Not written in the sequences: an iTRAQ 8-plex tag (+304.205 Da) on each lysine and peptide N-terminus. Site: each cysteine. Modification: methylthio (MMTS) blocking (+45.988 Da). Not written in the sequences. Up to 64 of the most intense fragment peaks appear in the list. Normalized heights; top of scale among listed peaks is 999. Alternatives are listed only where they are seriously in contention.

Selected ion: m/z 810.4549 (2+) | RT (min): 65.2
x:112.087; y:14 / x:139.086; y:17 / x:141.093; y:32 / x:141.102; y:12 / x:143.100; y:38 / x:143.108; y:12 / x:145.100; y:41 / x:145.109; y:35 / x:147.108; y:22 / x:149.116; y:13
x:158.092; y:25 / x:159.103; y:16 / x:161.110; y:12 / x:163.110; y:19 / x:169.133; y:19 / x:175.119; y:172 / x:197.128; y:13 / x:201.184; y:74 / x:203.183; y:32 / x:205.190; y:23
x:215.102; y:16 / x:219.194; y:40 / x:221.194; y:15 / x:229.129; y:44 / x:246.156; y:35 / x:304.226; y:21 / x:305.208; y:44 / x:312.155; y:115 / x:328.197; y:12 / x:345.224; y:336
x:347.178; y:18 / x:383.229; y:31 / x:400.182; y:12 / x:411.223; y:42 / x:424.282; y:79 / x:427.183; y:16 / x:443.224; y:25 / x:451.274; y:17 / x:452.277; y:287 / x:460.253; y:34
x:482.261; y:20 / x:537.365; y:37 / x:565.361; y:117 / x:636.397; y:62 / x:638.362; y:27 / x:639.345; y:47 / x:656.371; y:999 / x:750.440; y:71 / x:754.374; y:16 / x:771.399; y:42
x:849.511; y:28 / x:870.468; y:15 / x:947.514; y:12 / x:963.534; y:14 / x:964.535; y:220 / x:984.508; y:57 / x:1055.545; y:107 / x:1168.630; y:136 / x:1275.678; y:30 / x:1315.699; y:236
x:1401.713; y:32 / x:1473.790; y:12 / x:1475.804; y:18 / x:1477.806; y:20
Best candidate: FLANVDPVDVAR [0.99]
Mods: only the fixed ones
Elemental formula: C66[13C]7H118N19[15N]O21
Monoisotopic mass: 1618.8986 Da
Mass error: -2.0 ppm
Matched intensity: 78%
Backbone bonds with an ion: 10 of 11
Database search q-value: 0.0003
Precursor neutral mass: 1618.895 Da
Order not shown by the fragments: P7-V8
Explained peaks:
x:112.087; y:14; assignment:Imm-R-NH3 / x:139.086; y:17; assignment:? / x:141.093; y:32; assignment:? / x:141.102; y:12; assignment:? / x:143.100; y:38; assignment:? / x:143.108; y:12; assignment:? / x:145.100; y:41; assignment:? / x:145.109; y:35; assignment:? / x:147.108; y:22; assignment:? / x:149.116; y:13; assignment:?
x:158.092; y:25; assignment:y1-NH3 / x:159.103; y:16; assignment:? / x:161.110; y:12; assignment:? / x:163.110; y:19; assignment:? / x:169.133; y:19; assignment:PV-CO internal / x:175.119; y:172; assignment:y1 / x:197.128; y:13; assignment:PV internal / x:201.184; y:74; assignment:? / x:203.183; y:32; assignment:? / x:205.190; y:23; assignment:?
x:215.102; y:16; assignment:VD internal / x:219.194; y:40; assignment:? / x:221.194; y:15; assignment:? / x:229.129; y:44; assignment:y2-NH3 / x:246.156; y:35; assignment:y2 / x:304.226; y:21; assignment:? / x:305.208; y:44; assignment:? / x:312.155; y:115; assignment:VDP internal / x:328.197; y:12; assignment:y3-NH3 / x:345.224; y:336; assignment:y3
x:347.178; y:18; assignment:? / x:383.229; y:31; assignment:? / x:400.182; y:12; assignment:ANVD internal / x:411.223; y:42; assignment:VDPV internal / x:424.282; y:79; assignment:a1 / x:427.183; y:16; assignment:DPVD internal / x:443.224; y:25; assignment:y4-NH3 / x:451.274; y:17; assignment:? / x:452.277; y:287; assignment:b1 / x:460.253; y:34; assignment:y4
x:482.261; y:20; assignment:PVDVA internal / x:537.365; y:37; assignment:a2 / x:565.361; y:117; assignment:b2 / x:636.397; y:62; assignment:b3 / x:638.362; y:27; assignment:y6-H2O / x:639.345; y:47; assignment:y6-NH3 / x:656.371; y:999; assignment:y6 / x:750.440; y:71; assignment:b4 / x:754.374; y:16; assignment:y7-NH3 / x:771.399; y:42; assignment:y7
x:849.511; y:28; assignment:b5 / x:870.468; y:15; assignment:y8 / x:947.514; y:12; assignment:b6-NH3 / x:963.534; y:14; assignment:? / x:964.535; y:220; assignment:b6 / x:984.508; y:57; assignment:y9 / x:1055.545; y:107; assignment:y10 / x:1168.630; y:136; assignment:y11 / x:1275.678; y:30; assignment:b9 / x:1315.699; y:236; assignment:?
x:1401.713; y:32; assignment:? / x:1473.790; y:12; assignment:? / x:1475.804; y:18; assignment:? / x:1477.806; y:20; assignment:?

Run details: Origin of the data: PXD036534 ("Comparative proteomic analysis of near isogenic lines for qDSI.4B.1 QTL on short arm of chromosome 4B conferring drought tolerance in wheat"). The sample under study is from Triticum aestivum. Sample conditions: strain: near-isogenic line pair qDSI.4B.1-8; material: flag leaf; time: 7 days after anthesis; fraction: 8. The protein sample was treated with trypsin for digestion. Note that the instrument was Q Exactive HF.